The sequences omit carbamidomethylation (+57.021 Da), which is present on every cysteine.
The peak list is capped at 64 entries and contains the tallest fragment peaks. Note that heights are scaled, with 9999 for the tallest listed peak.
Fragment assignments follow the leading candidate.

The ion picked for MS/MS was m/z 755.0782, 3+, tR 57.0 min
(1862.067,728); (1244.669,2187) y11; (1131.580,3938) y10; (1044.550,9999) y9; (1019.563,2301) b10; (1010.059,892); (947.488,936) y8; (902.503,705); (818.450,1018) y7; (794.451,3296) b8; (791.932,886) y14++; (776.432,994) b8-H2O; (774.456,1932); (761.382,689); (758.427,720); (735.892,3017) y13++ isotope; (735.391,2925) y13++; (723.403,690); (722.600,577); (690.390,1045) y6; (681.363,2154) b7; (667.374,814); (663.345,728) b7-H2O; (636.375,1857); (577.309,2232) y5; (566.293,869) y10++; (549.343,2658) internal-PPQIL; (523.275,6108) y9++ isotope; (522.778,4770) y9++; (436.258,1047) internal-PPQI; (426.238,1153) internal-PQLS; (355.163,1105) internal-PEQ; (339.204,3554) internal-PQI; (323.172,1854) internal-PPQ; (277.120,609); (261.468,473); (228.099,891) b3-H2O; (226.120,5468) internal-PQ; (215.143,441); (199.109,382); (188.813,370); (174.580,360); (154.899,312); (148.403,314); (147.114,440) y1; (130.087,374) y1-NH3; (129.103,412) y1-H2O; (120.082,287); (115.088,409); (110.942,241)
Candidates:
1) ASSPPQILPQLSPEQLGMIEK, secure
Mods: none
Matched intensity: 83%
Bonds covered: 10 of 20
From protein: Oxysterols receptor LXR-alpha (NR1H3, Q13133)
Position in protein: 196-216
Neutral mass: 2262.213 Da

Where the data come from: The sample comes from Homo sapiens. The protease here was trypsin. For these spectra the fragmentation method was HCD.